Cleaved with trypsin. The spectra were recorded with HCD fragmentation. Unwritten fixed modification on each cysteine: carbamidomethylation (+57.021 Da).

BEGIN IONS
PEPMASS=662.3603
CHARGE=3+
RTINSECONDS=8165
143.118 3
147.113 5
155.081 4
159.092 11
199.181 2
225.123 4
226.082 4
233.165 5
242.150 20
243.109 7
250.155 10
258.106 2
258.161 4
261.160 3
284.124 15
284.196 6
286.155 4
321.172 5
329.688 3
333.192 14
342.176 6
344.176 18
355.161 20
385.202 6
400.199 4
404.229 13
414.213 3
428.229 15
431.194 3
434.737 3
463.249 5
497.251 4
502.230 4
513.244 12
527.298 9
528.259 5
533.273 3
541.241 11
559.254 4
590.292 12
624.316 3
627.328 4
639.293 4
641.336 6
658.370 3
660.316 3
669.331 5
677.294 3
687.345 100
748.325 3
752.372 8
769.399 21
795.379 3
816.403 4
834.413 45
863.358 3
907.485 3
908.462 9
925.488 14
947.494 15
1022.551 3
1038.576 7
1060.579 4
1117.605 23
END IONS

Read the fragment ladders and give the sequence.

The uncharged mass of the precursor at m/z 662.3603 (3+) is 1984.059 Da.

y ions read from the C-terminal end; the starting point is water plus a proton (19.018):
y1 147.113: +128.095 = K
y2 333.192: +186.079 = W
y3 404.229: +71.037 = A
y4 533.273: +129.044 = E
y5 590.292: +57.019 = G
y6 687.345: +97.053 = P
y7 834.413: +147.068 = F
y8 947.494: +113.081 = L/I
y9 1060.579: +113.085 = L/I
y10 1117.605: +57.026 = G
How far from the last y ion to MH+? 867.46 = a stretch that the mass alone does not identify

b-ion ladder, read starting at the N-terminus, from a single proton (1.007):
b2 242.150: +241.143 = tentatively L/I + Q, order unknown
b3 428.229: +186.079 = W
b4 527.298: +99.069 = V
b5 641.336: +114.038 = N
b6 769.399: +128.063 = Q
b? 925.488: +156.089 = tentatively R, or G + V, order unknown
b? 1038.576: +113.088 = L/I

Given the precursor mass, the b ion at 769.399 and the y ion at 1117.605 break bonds that are 99.07 apart: V

Combined: <241.143>WVNQVGLLFPGEAWK. These steps give only the mass of each gap. Any L could be I.

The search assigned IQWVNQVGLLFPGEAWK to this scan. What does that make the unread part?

IQ accounts for the 241.143 gap (calc. 241.143).
Total: 1984.057 Da calculated, 1984.059 Da from the precursor.

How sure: very strong
Peak labels:
147.113  y1+
333.192  y2+
404.229  y3+
533.273  y4+
590.292  y5+
687.345  y6+
344.176  y6++
834.413  y7+
947.494  y8+
1060.579  y9+
1117.605  y10+
242.150  b2+
428.229  b3+
527.298  b4+
641.336  b5+
769.399  b6+
925.488  b8+
1038.576  b9+
669.331  y6-H2O+
816.403  y7-H2O+
225.123  b2-NH3+
624.316  b5-NH3+
752.372  b6-NH3+
907.485  b8-H2O+
908.462  b8-NH3+
155.081  internal-PG
233.165  internal-LF-CO
243.109  internal-NQ
258.106  internal-GEA
258.161  internal-WV-CO
261.160  internal-LF
284.124  internal-PGE
284.196  internal-GLL
286.155  internal-WV
342.176  internal-VNQ
355.161  internal-PGEA
400.199  internal-WVN
414.213  internal-QWV
431.194  internal-FPGE
528.259  internal-QWVN
541.241  internal-PGEAW
159.092  Imm-W